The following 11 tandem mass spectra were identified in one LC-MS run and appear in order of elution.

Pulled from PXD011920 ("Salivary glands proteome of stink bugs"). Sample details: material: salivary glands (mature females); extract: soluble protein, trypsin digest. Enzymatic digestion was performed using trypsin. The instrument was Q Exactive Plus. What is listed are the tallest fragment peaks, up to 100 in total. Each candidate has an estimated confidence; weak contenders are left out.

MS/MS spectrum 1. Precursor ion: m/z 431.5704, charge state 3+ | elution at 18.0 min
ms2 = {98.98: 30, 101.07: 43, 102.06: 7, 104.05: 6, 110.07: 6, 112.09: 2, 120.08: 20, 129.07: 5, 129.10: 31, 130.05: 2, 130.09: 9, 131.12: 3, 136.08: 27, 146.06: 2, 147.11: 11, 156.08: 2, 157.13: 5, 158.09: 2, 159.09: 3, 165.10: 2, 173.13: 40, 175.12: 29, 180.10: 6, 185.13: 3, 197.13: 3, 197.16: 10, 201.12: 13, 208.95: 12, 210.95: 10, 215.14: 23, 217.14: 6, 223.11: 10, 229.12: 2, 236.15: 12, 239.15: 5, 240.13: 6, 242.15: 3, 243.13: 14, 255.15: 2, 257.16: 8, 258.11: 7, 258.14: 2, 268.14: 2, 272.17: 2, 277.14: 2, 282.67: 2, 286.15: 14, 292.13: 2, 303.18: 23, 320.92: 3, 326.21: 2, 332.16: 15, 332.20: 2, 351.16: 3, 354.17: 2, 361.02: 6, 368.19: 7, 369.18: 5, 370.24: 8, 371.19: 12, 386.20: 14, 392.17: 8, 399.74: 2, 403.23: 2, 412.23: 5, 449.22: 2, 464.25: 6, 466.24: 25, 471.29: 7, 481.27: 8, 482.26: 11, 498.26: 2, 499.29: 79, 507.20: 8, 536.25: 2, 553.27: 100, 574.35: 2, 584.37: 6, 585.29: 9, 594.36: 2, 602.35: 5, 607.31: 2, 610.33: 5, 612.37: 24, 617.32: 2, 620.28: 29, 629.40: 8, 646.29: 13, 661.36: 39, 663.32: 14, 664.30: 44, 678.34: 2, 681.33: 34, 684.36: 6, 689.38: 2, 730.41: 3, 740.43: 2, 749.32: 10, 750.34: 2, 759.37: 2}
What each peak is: 553.27 (y4), 499.29 (b4), 664.30 (y5-NH3), 101.07 (immonium Q), 681.33 (y5), 175.12 (y1), 136.08 (immonium Y), 466.24 (y3), 612.37 (b5), 303.18 (y2), 215.14 (internal-EI-CO), 120.08 (b2-H2O²⁺), 332.16 (y5-H2O²⁺), 386.20 (b3), 286.15 (y2-NH3), 663.32 (y5-H2O), 243.13 (internal-EI), 371.19 (internal-QEI), 482.26 (b4-NH3), 257.16 (b2), 481.27 (b4-H2O), 258.11 (internal-QE), 471.29 (a4), 102.06 (immonium E), 368.19 (b3-H2O), 584.37 (a5), 240.13 (b2-NH3), 239.15 (b2-H2O), 369.18 (b3-NH3), 242.15 (internal-LQ), 158.09 (y1-NH3), 449.22 (y3-NH3), 292.13 (internal-YQ), 740.43 (b6), 277.14 (y4²⁺), 112.09 (immonium R-NH3), 536.25 (y4-NH3), 594.36 (b5-H2O)
Top candidate: KQEILQSYQR [secure]
Modified residues: none | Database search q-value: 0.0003 | Observed mass: 1291.689 Da | Order not shown by the fragments: K1-Q2

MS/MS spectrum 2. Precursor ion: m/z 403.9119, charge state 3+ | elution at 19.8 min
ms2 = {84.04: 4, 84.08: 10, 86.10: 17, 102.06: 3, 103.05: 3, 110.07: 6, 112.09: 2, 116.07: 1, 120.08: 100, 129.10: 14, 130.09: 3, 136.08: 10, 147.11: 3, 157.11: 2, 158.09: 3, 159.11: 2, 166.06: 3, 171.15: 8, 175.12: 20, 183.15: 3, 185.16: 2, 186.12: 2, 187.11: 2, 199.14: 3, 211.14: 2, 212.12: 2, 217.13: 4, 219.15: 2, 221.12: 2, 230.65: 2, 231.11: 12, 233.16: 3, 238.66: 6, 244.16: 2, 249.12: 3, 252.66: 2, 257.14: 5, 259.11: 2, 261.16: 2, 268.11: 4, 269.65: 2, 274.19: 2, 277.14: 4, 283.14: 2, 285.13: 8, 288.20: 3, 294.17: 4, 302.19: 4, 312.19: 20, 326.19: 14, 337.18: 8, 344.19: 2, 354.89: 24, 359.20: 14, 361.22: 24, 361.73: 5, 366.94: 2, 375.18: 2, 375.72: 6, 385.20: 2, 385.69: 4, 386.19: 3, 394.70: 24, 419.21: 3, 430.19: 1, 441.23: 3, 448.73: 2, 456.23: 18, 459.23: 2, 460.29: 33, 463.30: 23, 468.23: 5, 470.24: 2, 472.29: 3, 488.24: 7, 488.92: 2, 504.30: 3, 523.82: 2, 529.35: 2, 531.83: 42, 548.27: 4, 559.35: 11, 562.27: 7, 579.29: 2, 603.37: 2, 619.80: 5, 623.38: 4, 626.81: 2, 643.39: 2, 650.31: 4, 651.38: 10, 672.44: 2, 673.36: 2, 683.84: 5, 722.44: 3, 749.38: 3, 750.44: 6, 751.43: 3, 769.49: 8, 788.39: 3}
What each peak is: 120.08 (immonium F), 531.83 (y9²⁺), 460.29 (y4), 354.89 (y9³⁺), 361.22 (y3), 463.30 (y8²⁺), 175.12 (y1), 86.10 (immonium L/I), 326.19 (b5²⁺), 559.35 (y5), 651.38 (b5), 769.49 (y7), 285.13 (b2), 171.15 (internal-VV-CO), 750.44 (b6), 110.07 (immonium H), 375.72 (b6²⁺), 257.14 (a2), 623.38 (a5), 294.17 (internal-HR), 441.23 (b3), 199.14 (internal-VV), 158.09 (y1-NH3), 722.44 (a6), 504.30 (internal-HRPI), 183.15 (internal-PI-CO), 157.11 (y1-H2O), 112.09 (immonium R-NH3), 159.11 (internal-VS-CO), 212.12 (b3-H2O²⁺), 230.65 (y4²⁺), 274.19 (y2), 344.19 (y3-NH3), 672.44 (y6), 187.11 (internal-VS), 211.14 (internal-PI), 269.65 (b4²⁺), 221.12 (b3²⁺)
Top candidate: FHRPIVVSVR [secure]
Modified residues: none | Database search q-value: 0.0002 | Observed mass: 1208.714 Da | Order not shown by the fragments: none

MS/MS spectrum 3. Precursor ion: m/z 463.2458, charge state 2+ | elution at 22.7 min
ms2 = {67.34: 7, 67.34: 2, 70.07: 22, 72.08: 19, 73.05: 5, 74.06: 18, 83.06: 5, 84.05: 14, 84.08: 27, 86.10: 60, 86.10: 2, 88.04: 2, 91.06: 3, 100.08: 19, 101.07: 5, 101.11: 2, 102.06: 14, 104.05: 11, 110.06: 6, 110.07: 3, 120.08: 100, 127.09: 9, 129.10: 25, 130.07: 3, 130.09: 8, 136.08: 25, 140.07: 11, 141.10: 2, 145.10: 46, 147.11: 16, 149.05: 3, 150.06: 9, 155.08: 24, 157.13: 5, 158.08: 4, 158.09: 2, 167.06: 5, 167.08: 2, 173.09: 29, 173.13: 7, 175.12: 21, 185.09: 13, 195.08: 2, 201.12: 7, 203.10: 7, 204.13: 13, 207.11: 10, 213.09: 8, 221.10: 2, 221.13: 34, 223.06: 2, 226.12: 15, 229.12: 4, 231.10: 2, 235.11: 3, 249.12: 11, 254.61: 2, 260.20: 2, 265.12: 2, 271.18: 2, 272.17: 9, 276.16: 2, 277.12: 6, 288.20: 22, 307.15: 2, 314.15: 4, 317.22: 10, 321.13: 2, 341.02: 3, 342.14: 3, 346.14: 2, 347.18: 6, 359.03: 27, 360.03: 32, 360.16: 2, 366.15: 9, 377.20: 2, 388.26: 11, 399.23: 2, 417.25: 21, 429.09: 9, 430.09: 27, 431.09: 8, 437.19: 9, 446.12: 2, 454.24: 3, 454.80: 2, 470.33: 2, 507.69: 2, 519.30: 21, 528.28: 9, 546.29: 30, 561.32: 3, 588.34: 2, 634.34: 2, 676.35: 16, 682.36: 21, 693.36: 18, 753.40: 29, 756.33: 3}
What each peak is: 86.10 (immonium L/I), 145.10 (a2), 753.40 (y7), 173.09 (b2), 84.08 (immonium K-NH3), 129.10 (y1-H2O), 136.08 (immonium Y), 155.08 (b2-H2O), 519.30 (y5), 682.36 (y6), 74.06 (immonium T), 147.11 (y1), 226.12 (b3-H2O), 204.13 (y2), 388.26 (y4), 104.05 (immonium M), 317.22 (y3), 366.15 (internal-AYM), 437.19 (internal-AYMA), 130.09 (y1-NH3), 454.24 (precursor-H2O²⁺), 377.20 (y7²⁺), 101.11 (immonium K)
Top candidate: ATAYMALGK [secure]
Modified residues: none | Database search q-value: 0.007 | Observed mass: 924.477 Da | Order not shown by the fragments: A1-T2

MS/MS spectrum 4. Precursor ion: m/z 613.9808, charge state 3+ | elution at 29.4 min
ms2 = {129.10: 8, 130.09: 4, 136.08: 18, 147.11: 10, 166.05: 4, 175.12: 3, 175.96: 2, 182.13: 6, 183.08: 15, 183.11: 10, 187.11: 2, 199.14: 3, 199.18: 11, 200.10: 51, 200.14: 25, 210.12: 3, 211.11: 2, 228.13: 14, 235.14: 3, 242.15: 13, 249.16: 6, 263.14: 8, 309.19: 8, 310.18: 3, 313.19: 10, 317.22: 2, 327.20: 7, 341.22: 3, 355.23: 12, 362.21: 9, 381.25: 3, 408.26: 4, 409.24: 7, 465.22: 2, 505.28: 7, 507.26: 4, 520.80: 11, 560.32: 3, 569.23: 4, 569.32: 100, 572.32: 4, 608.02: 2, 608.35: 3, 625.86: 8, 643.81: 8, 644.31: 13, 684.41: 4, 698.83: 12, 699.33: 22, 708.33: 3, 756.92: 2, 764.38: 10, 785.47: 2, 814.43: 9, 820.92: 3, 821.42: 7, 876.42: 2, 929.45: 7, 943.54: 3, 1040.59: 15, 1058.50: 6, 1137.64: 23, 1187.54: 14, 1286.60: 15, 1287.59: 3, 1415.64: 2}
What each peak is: 200.10 (b2), 699.33 (y12-NH3²⁺), 1286.60 (y11), 183.08 (b2-NH3), 1187.54 (y10), 644.31 (y5), 698.83 (y12-H2O²⁺), 355.23 (internal-QII), 764.38 (y13²⁺), 313.19 (b3), 147.11 (y1), 814.43 (y7), 643.81 (y11²⁺), 129.10 (y1-H2O), 409.24 (b4-NH3), 929.45 (y8), 1058.50 (y9), 408.26 (b4-H2O), 507.26 (y4), 130.09 (y1-NH3), 820.92 (y14²⁺), 341.22 (internal-IQV), 876.42 (y15-NH3²⁺), 465.22 (y8²⁺)
Top candidate: AQIIQVEEDGLHC[+57.0215]TVK [secure]
Modified residues: carbamidomethylation on C13 | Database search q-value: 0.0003 | Observed mass: 1838.921 Da | Order not shown by the fragments: A1-Q2, I4-Q5, G10-L11, C13-V15

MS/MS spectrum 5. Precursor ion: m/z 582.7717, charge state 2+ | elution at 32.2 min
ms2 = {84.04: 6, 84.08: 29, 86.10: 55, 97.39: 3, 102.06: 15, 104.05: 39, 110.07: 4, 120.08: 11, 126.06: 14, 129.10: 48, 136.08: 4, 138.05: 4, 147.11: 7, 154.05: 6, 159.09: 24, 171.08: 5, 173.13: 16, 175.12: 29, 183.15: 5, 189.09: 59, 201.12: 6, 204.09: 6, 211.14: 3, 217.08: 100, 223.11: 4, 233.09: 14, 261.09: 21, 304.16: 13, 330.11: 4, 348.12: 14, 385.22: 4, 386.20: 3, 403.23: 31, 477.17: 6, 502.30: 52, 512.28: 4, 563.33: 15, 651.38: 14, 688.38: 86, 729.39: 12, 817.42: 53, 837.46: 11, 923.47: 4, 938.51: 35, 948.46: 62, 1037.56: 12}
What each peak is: 217.08 (b2), 688.38 (y5), 948.46 (y7), 189.09 (a2), 817.42 (y6), 502.30 (y4), 104.05 (immonium M), 403.23 (y3), 175.12 (y1), 159.09 (immonium W), 261.09 (internal-EM), 102.06 (immonium E), 233.09 (internal-EM-CO), 348.12 (b3), 304.16 (y2), 477.17 (b4), 84.04 (immonium E-H2O), 385.22 (y3-H2O), 330.11 (b3-H2O), 386.20 (y3-NH3)
Top candidate: SEMEWVVER [secure]
Modified residues: none | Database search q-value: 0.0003 | Observed mass: 1163.529 Da | Order not shown by the fragments: S1-E2

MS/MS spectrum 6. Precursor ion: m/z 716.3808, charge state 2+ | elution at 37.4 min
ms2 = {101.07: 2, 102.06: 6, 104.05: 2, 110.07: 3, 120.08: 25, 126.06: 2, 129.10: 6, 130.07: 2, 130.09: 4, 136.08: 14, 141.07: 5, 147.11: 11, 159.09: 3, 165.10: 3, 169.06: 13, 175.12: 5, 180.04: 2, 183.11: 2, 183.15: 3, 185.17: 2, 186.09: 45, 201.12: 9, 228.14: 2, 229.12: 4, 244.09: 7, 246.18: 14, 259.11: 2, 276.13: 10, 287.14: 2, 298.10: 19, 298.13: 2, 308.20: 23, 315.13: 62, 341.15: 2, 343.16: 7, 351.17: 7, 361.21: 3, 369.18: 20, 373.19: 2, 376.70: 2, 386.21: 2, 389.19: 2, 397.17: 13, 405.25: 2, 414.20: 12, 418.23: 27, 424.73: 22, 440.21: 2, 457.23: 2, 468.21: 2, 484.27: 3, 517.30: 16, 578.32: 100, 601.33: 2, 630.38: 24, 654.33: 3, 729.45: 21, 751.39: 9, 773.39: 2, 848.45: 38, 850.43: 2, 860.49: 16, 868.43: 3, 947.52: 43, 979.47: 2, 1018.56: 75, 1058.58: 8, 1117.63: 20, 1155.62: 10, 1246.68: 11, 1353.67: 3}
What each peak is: 1018.56 (y10), 315.13 (b3), 186.09 (b2), 947.52 (y9), 418.23 (y4), 630.38 (y6), 729.45 (y7), 1117.63 (y11), 298.10 (b3-NH3), 517.30 (y5), 860.49 (y8), 246.18 (y2), 169.06 (b2-NH3), 397.17 (b4-NH3), 414.20 (b4), 147.11 (y1), 1246.68 (y12), 201.12 (internal-EV-CO), 343.16 (internal-NEV), 244.09 (internal-NE), 129.10 (y1-H2O), 102.06 (immonium E), 130.09 (y1-NH3), 229.12 (internal-EV), 361.21 (y3), 389.19 (internal-VASM), 386.21 (a4), 468.21 (b5-NH3), 287.14 (a3), 104.05 (immonium M)
Top candidate: ANEVASMVLVGDVK [secure]
Modified residues: none | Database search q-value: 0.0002 | Observed mass: 1430.747 Da | Order not shown by the fragments: A1-N2

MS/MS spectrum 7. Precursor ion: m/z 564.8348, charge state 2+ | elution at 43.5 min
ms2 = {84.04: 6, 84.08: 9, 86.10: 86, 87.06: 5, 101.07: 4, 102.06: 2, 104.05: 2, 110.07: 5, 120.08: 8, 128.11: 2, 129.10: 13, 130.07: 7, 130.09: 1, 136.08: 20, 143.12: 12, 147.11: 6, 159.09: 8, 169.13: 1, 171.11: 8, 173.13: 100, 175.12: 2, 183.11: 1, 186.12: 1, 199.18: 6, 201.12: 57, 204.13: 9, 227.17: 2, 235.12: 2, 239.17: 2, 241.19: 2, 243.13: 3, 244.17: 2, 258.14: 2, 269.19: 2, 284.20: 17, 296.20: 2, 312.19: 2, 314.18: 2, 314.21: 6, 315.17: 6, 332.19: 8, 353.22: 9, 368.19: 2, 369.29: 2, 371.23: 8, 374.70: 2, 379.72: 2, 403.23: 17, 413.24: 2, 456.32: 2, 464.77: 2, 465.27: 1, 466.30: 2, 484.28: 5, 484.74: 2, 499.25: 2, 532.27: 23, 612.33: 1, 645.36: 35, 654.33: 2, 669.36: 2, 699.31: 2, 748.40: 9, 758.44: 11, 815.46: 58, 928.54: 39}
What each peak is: 173.13 (a2), 86.10 (immonium L/I), 815.46 (y8), 201.12 (b2), 928.54 (y9), 645.36 (y6), 532.27 (y5), 284.20 (internal-ILG), 403.23 (y4), 129.10 (y1-H2O), 143.12 (internal-LG-CO), 758.44 (y7), 204.13 (y2), 84.08 (immonium K-NH3), 353.22 (b4-H2O), 371.23 (b4), 332.19 (y3), 171.11 (internal-LG), 315.17 (y3-NH3), 84.04 (immonium E-H2O), 314.21 (b3), 199.18 (internal-IL-CO), 147.11 (y1), 101.07 (immonium Q), 243.13 (internal-IE), 102.06 (immonium E), 296.20 (b3-H2O), 227.17 (internal-IL), 413.24 (internal-GLIE), 314.18 (y6-H2O²⁺), 466.30 (b5-H2O), 464.77 (y9²⁺), 379.72 (y7²⁺), 186.12 (y2-H2O), 130.09 (y1-NH3), 183.11 (b2-H2O)
Top candidate: SILGLIEAQGK [secure]
Modified residues: none | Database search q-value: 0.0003 | Observed mass: 1127.655 Da | Order not shown by the fragments: S1-I2

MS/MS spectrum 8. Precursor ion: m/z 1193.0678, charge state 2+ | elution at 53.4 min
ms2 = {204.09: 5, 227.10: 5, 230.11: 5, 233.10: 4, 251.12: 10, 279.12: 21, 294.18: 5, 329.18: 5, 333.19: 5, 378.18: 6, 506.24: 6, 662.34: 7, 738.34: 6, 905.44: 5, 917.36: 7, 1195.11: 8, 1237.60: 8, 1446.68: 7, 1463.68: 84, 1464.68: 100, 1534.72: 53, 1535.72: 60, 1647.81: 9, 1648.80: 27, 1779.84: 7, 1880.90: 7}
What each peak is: 1464.68 (y12 iso1), 1463.68 (y12), 1535.72 (y13 iso1), 1534.72 (y13), 279.12 (b2), 251.12 (a2), 1647.81 (y14), 1237.60 (y10), 506.24 (b4), 738.34 (b6), 378.18 (b3), 333.19 (y2), 230.11 (internal-QT), 227.10 (internal-PE), 233.10 (internal-TM)
Top candidate: FMVQTMIAPEGEFNQDTLWK [probable]
Modified residues: none | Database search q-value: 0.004 | Observed mass: 2384.121 Da | Order not shown by the fragments: F1-M2, T5-M6, P9-E10, G11-L18, W19-K20

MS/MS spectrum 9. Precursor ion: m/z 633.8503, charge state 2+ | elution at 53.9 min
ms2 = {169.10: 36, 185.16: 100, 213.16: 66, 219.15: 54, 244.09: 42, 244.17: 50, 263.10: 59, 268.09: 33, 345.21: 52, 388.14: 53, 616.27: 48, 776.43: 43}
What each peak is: 185.16 (a2), 213.16 (b2), 345.21 (y3), 776.43 (y7)
Top candidate: VLMFGFNIPTK [probable]
Modified residues: none | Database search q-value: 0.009 | Observed mass: 1265.686 Da | Order not shown by the fragments: V1-L2, M3-F4, G5-I8, P9-K11

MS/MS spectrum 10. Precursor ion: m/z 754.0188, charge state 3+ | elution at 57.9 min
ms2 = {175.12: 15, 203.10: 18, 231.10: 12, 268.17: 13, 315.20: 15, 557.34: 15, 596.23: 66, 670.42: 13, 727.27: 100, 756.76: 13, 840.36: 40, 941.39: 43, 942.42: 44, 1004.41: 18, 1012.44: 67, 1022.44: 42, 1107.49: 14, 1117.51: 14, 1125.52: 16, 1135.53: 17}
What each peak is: 727.27 (y5), 1012.44 (y8), 596.23 (y4), 941.39 (y7), 1022.44 (b10), 840.36 (y6), 203.10 (a2), 1004.41 (b10-H2O), 1135.53 (b11), 1125.52 (y9), 175.12 (y1), 1117.51 (b11-H2O), 1107.49 (y9-H2O), 231.10 (b2)
Top candidate: TEGNVYATDAILATLMC[+57.0215]C[+57.0215]TR [probable]
Modified residues: carbamidomethylation on C17 and carbamidomethylation on C18 | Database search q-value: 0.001 | Observed mass: 2259.035 Da | Order not shown by the fragments: T1-E2, G3-A10, C17-T19

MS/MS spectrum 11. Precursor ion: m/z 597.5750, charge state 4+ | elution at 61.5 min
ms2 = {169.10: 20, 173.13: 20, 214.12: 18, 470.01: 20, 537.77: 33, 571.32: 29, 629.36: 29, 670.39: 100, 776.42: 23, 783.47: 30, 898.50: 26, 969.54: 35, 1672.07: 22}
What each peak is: 670.39 (y6), 969.54 (y9), 783.47 (y7), 571.32 (y5), 629.36 (internal-PLFISA), 898.50 (y8), 169.10 (internal-AP), 214.12 (b3)
Top candidate: AAAPNDHPLFISALADIVSSHLK [probable]
Modified residues: none | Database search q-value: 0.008 | Observed mass: 2386.271 Da | Order not shown by the fragments: P4-L14, S19-K23